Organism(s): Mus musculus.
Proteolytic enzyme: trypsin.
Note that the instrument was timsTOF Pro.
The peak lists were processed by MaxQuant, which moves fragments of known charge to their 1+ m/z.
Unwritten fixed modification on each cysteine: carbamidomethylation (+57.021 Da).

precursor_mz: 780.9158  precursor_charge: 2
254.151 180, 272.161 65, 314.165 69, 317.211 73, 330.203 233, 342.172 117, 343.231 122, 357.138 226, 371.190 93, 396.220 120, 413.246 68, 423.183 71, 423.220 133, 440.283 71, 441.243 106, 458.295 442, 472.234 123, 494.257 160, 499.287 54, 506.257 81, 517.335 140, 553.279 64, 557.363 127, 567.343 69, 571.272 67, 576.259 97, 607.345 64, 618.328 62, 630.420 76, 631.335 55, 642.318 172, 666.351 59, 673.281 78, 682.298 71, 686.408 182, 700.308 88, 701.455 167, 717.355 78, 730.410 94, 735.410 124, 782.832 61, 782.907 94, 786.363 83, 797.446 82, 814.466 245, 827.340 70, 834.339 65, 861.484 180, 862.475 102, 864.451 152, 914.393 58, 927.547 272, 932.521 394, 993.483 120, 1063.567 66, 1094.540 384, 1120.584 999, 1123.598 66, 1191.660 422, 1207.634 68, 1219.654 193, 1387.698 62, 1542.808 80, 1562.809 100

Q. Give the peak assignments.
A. int. AIS-H2O 254.151, int. AIS 272.161, b4 342.172, b5 441.243, y5 517.335, y6 630.420, y7 701.455, y8 861.484, b10-NH3 914.393, y9 932.521, y10 1063.567, y11 1120.584, y12 1219.654, y14-NH3 1387.698

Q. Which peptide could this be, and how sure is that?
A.
  GVGQVGMACAISILGK 99%

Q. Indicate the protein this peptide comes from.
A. L-lactate dehydrogenase B chain (Ldhb, P16125), residues 28 to 43.